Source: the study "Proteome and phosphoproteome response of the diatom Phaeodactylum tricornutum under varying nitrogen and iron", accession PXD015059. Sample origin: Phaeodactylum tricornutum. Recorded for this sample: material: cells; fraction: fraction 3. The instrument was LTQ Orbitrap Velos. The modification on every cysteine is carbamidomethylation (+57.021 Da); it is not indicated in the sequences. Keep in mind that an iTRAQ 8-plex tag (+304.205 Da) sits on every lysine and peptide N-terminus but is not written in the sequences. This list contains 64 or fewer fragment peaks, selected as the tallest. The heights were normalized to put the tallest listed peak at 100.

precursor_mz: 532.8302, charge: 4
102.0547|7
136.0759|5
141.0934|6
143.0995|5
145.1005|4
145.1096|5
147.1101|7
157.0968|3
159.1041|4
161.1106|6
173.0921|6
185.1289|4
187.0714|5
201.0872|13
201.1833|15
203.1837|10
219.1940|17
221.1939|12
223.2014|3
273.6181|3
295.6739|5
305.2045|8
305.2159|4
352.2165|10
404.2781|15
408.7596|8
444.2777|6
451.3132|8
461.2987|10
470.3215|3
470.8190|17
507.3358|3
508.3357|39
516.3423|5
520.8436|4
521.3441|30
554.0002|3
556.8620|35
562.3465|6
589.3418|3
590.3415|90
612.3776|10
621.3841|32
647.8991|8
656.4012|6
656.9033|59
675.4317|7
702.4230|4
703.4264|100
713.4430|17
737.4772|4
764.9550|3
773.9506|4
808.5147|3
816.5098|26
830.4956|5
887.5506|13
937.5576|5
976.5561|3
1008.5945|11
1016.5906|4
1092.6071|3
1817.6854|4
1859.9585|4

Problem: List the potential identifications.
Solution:
- VGELLAEATKGK - 0.99

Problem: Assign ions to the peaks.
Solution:
- 102.05: imm(E)
- 173.09: internal AT
- 185.13: internal LA
- 187.07: internal GE
- 201.09: internal AE
- 305.22: intact tag
- 404.28: b1
- 451.31: y1
- 461.30: b2
- 470.82: y3 2+
- 508.34: y2
- 521.34: y4 2+
- 556.86: y5 2+
- 562.35: a3
- 590.34: b3
- 612.38: y6-H2O 2+
- 621.38: y6 2+
- 647.90: y7-H2O 2+
- 656.90: y7 2+
- 675.43: a4
- 703.43: b4
- 713.44: y8 2+
- 816.51: b5
- 830.50: b11-H2O 2+
- 887.55: b6
- 1016.59: b7